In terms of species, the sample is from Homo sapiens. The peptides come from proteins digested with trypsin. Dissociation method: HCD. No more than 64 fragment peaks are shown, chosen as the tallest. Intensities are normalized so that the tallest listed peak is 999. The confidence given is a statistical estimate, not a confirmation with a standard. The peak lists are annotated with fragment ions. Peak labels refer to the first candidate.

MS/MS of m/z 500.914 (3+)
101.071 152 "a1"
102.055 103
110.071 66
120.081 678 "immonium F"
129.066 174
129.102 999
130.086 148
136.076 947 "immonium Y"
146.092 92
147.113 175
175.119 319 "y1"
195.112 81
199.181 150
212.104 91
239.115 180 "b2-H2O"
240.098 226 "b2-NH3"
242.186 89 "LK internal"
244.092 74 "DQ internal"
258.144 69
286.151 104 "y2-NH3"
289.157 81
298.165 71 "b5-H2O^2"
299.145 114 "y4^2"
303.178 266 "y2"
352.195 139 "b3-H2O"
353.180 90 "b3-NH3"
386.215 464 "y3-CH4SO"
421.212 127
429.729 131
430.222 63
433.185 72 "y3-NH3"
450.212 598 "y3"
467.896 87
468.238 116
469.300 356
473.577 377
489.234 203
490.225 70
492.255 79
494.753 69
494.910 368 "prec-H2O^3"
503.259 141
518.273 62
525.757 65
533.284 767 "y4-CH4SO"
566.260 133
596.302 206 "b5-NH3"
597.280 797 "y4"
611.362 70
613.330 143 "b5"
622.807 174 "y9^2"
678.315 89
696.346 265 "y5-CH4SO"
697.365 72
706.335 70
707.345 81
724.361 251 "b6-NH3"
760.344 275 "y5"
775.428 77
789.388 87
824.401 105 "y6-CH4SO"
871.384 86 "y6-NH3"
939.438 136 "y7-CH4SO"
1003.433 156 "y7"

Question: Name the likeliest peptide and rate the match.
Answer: QQLKDQYFM(+15.99)QR
Estimated confidence: 99%